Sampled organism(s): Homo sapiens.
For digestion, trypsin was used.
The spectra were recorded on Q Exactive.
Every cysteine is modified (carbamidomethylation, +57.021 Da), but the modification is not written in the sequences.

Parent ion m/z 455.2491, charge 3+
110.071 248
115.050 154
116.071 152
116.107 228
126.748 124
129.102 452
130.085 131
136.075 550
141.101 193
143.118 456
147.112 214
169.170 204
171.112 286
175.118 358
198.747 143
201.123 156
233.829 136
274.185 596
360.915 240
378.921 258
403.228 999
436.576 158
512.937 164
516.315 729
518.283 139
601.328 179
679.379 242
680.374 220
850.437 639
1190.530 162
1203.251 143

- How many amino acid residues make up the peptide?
  The peptide is 11 residues long.

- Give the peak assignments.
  [(403.23, "y3"), (516.32, "y4"), (850.44, "y7"), (274.19, "y2"), (136.08, "imm Y"), (143.12, "a2"), (175.12, "y1"), (171.11, "b2"), (679.38, "y5")]

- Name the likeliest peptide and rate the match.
  VATK(gg)GNYIEVR, 99%

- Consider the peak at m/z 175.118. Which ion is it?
  That peak, m/z 175.118, is y1: the last residue (R), charge 1+.

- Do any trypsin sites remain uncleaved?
  Zero.

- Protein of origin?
  Protein phosphatase 1 regulatory subunit 29 (ELFN2, Q5R3F8), residues 496 to 506.